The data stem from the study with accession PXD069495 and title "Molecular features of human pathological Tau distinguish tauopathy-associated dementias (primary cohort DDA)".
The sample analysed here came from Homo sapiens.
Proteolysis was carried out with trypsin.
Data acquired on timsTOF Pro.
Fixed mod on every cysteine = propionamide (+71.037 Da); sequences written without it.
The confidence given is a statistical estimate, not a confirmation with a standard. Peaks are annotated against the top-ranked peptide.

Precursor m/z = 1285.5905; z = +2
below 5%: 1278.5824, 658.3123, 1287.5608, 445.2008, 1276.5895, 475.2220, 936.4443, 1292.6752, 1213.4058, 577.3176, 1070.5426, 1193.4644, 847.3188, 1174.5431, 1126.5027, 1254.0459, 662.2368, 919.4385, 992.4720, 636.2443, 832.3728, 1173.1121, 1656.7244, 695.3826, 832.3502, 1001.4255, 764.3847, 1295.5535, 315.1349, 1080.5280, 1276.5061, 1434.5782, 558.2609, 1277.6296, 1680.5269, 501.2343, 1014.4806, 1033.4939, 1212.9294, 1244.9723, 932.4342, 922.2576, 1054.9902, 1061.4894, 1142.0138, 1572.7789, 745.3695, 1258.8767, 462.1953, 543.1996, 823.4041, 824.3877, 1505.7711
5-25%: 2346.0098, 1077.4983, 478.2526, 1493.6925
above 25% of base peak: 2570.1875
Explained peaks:
| m/z | ion |
|---|---|
| 315.1349 | b3 |
| 462.1953 | b4 |
| 478.2526 | y4 |
| 558.2609 | b5-17 |
| 577.3176 | y5 |
| 658.3123 | b6-18 |
| 832.3728 | b7-18 |
| 936.4443 | y8 |
| 1054.9902 | y19^2+ |
| 1077.4983 | b9 |
| 1174.5431 | b10 |
| 1276.5895 | precursor-18^2+ |
| 1278.5824 | y12-17 |
| 1493.6925 | y14 |
| 2570.1875 | precursor |
Rank 1: NAEFLTCNIPTSNASNNMVTTEK (fairly high)
Modified residues: only the fixed ones; Molecular formula: C106H172N30O40S2; Calculated mass: 2569.1789 Da; Bonds covered: 7 of 22; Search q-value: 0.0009; Protein's organism: Homo sapiens; Precursor neutral mass: 2569.166 Da; Order taken from the database: N1-E3, L5-I9, T11-S15, N16-M18, T20-K23